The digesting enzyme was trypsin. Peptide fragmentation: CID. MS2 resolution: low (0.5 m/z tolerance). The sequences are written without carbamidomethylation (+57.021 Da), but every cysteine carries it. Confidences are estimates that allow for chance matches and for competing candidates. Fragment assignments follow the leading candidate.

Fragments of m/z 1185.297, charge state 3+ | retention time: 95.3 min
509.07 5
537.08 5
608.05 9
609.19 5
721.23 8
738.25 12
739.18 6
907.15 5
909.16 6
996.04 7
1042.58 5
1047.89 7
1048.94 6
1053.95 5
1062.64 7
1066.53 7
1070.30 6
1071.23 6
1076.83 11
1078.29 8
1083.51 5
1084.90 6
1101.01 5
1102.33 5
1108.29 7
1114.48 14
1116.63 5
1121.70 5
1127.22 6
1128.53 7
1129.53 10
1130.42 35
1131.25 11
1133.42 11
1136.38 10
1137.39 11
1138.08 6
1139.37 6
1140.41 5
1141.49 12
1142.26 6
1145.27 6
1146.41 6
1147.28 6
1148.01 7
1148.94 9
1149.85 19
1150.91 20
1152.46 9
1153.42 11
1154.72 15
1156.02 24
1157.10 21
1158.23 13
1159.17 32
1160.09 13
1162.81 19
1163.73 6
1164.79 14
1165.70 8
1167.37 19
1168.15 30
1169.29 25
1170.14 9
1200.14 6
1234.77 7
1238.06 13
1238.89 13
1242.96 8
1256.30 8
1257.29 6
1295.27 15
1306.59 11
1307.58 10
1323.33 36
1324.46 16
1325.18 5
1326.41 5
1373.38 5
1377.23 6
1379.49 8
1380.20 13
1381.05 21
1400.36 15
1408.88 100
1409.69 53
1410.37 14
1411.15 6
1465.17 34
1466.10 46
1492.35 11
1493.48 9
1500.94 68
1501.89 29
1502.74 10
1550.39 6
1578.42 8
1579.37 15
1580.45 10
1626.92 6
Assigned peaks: 738.25: b8, 739.18: b8 M+1, 1062.64: b12-NH3, 1076.83: y32³⁺, 1114.48: y33³⁺, 1130.42: y21²⁺, 1141.49: y10, 1152.46: y34³⁺, 1238.06: y23²⁺, 1242.96: b26²⁺, 1323.33: y25²⁺, 1380.20: y26²⁺, 1408.88: y27²⁺, 1465.17: y28²⁺, 1500.94: y29²⁺, 1550.39: y30²⁺
Shortlist:
1. VNLAGVAIGNGLTDPVTQVATHAVNAYFTGLINDK (90%)
Modifications: none | Monoisotopic mass: 3552.8576 Da | Bonds covered: 13 of 34 | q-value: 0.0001